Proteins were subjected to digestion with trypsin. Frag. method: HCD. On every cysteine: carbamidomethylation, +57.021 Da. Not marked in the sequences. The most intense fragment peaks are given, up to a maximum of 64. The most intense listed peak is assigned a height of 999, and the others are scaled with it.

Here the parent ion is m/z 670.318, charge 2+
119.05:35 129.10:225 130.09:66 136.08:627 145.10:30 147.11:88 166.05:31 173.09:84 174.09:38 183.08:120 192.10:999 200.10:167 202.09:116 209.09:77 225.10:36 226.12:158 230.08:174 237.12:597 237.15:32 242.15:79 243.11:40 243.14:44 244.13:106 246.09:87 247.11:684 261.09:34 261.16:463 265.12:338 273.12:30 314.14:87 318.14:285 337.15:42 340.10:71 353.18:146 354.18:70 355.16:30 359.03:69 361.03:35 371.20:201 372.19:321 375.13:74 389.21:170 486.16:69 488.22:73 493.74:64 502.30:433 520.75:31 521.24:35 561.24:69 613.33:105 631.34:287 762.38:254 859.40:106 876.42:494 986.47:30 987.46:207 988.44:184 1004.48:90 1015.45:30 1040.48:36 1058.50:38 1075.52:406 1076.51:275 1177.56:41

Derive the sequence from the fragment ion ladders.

The 2+ precursor ion, m/z 670.318, has neutral mass 1338.621 Da.

Reading the y ions from the C-terminus, with water plus a proton (19.018) as the start:
y1 147.11: +128.09 = K
y2 261.16: +114.05 = N
y3 389.21: +128.05 = Q
y4 502.30: +113.09 = L/I
y5 631.34: +129.04 = E
y6 762.38: +131.04 = M
y7 876.42: +114.04 = N
y8 1004.48: +128.06 = Q
y9 1075.52: +71.04 = A
Interval from the last y ion to the full peptide (MH+): 264.11 = a gap that may be T + Y (this step gives no order)

The steps fix (264.11 Da)AQNMELQNK, where a mass stands for residues that they leave open. L is written for L/I.

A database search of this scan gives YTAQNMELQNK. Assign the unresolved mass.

Gap 264.11 -> YT (264.111)
Calculated mass 1338.624 Da; observed 1338.621 Da.

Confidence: 0.99
Identified fragments: y1-H2O at 129.10; y1-NH3 at 130.09; immonium Y at 136.08; internal-TA-CO at 145.10; y1 at 147.11; internal-TA at 173.09; internal-AQ at 200.10; a2 at 237.12; internal-LQ at 242.15; internal-QN at 243.11; y2-H2O at 243.14; y2-NH3 at 244.13; internal-NM at 246.09; b2-H2O at 247.11; internal-ME at 261.09; y2 at 261.16; b2 at 265.12; internal-AQN at 314.14; b3-H2O at 318.14; y3-H2O at 371.20; y3-NH3 at 372.19; internal-NME at 375.13; y3 at 389.21; internal-NMEL at 488.22; y8-H2O++ at 493.74; y4 at 502.30; b5-NH3 at 561.24; y5-H2O at 613.33; y5 at 631.34; y6 at 762.38; y7-NH3 at 859.40; y7 at 876.42; y8-H2O at 986.47; y8-NH3 at 987.46; y8 at 1004.48; y9-NH3 at 1058.50; y9 at 1075.52